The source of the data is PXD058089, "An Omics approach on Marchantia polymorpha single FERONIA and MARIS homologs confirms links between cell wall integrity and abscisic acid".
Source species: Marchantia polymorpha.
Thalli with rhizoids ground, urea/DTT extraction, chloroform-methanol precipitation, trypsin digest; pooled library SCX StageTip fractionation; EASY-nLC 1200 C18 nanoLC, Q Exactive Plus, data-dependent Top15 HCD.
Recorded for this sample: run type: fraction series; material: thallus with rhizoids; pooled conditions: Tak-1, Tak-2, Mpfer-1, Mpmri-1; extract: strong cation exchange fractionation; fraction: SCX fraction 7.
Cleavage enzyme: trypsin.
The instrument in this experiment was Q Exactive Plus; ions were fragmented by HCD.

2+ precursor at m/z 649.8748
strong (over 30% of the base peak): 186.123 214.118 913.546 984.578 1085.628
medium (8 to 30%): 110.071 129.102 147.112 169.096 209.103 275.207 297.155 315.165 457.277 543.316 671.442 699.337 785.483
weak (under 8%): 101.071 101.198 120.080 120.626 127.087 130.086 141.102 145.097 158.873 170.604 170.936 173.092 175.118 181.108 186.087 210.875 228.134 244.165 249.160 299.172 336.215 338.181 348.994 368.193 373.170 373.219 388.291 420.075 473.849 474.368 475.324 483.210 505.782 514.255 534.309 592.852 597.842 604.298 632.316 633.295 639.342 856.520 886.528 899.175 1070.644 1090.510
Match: NVTAGANPVSIKK
Assignment confidence: 99%
Modified residues: none
Chemical formula: C56H99N17O18
Theoretical neutral mass: 1297.7354 Da
Error: -0.3 ppm
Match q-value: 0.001
Source protein: RuBisCO large subunit-binding protein subunit alpha, chloroplastic (AXG93_509s1240, A0A176WBB0)
Protein positions: 169-181
Measured neutral mass: 1297.735 Da
Cleavage: one end was not made by the enzyme
Order not fixed by the main ion series: P8-V9
Assignments:
- y1, 147.112
- y2, 275.207
- y3, 388.291
- y4, 475.324
- y6, 671.442
- y7, 785.483
- y8, 856.520
- y9, 913.546
- y9++, 457.277
- y10, 984.578
- y11, 1085.628
- y11++, 543.316
- y12++, 592.852
- b2, 214.118
- b3, 315.165
- b6, 514.255
- y1-H2O, 129.102
- y1-NH3, 130.086
- y11-H2O++, 534.309
- b3-H2O, 297.155
- b4-H2O, 368.193
- a2, 186.123
- internal TA-CO, 145.097
- internal TA, 173.092
- internal AN, 186.087